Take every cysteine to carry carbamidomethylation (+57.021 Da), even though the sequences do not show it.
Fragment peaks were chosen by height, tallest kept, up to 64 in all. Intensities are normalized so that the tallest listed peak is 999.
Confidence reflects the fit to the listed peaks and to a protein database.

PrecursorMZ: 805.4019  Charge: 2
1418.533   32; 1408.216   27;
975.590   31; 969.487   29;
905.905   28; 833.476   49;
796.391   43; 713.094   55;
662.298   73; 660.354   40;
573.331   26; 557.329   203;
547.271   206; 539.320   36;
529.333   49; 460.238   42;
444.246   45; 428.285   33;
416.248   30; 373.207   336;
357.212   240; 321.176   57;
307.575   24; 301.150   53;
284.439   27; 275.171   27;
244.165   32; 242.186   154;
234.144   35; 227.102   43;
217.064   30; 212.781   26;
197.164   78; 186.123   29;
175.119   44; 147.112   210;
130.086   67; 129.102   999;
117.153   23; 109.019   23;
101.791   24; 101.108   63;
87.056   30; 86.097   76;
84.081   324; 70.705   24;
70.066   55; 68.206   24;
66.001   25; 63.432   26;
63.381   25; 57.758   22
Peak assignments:
70.066 → imm(P)
84.081 → imm(K-NH3)
86.097 → imm(L/I)
101.108 → a1
129.102 → y1-H2O
130.086 → y1-NH3
147.112 → y1
227.102 → int. PE
242.186 → b2
357.212 → b3
373.207 → y3
416.248 → a4
444.246 → b4
460.238 → y4
529.333 → a5
539.320 → b5-H2O
547.271 → y5
557.329 → b5
662.298 → y6
796.391 → precursor-H2O++
833.476 → b7
Peptide call: KIDSLYLDDSSPEK
How sure: 99%
PTMs: none
Elemental formula: C70H112N16O27
Monoisotopic mass: 1608.7883 Da
Precursor mass error: +0.6 ppm
Intensity explained: 77%
Bond coverage: 10 of 13
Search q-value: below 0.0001
Observed mass: 1608.789 Da

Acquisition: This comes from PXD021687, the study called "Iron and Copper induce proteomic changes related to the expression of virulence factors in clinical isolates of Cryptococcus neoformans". Derived from Cryptococcus neoformans VNI. Conditions of this sample: strain: clinical isolate 2807 (VNI); material: cytoplasmic protein extract of yeast cells; medium: minimal medium. Digestion was done with trypsin. Acquisition was done on Q Exactive HF.